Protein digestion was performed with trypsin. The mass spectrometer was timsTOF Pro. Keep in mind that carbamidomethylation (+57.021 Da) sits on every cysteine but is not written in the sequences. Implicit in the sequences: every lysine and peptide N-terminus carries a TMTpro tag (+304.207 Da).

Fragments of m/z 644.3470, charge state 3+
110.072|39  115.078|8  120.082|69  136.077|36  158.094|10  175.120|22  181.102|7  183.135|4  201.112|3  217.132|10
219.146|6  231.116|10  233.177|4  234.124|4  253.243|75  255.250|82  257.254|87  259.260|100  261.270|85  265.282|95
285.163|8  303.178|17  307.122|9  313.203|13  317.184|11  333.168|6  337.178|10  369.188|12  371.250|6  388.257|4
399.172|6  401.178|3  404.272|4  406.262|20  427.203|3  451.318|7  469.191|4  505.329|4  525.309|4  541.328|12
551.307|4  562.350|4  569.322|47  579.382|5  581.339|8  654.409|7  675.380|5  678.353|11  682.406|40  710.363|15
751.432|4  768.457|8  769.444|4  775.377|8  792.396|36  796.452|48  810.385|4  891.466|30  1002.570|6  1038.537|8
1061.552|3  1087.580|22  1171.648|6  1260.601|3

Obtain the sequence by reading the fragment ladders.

The precursor sits at m/z 644.3470 with charge 3+, so the neutral mass is 1930.019 Da.

The y-ion series, read from the C-terminus, with a start of 19.018 (water plus a proton):
y1 175.120: +156.102 = R
y2 303.178: +128.058 = Q
y? 678.353: +375.175 = a gap (residues unknown)
y? 792.396: +114.043 = N
y? 891.466: +99.070 = V
y? 1038.537: +147.071 = F
From the final y ion to the full peptide (MH+): 892.49 = a gap (residues unknown)

b ions, from the N-terminus, starting at a proton (1.007):
b1 406.262: +405.255 = T with the terminal +304.21
b2 569.322: +163.060 = Y
b3 682.406: +113.084 = L/I
b4 796.452: +114.046 = N

Joining the ladders at b 796.452 and y 1038.537: 97.04 = P

That gives TYLNPFVN<375.175>QR; these steps do not settle the rest. Mass does not tell L from I, so L stands for either.

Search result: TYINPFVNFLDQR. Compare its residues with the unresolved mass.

375.175 = FLD (calculated 375.179)
Whole peptide: calculated 1930.027 Da, measured 1930.019.

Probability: 99%
Explained peaks: 175.120 [y1] | 303.178 [y2] | 678.353 [y5] | 792.396 [y6] | 891.466 [y7] | 1038.537 [y8] | 406.262 [b1] | 569.322 [b2] | 682.406 [b3] | 796.452 [b4] | 158.094 [y1-NH3] | 401.178 [y3-NH3] | 775.377 [y6-NH3] | 551.307 [b2-H2O] | 541.328 [a2] | 654.409 [a3] | 768.457 [a4] | 120.082 [Imm-F] | 136.077 [Imm-Y]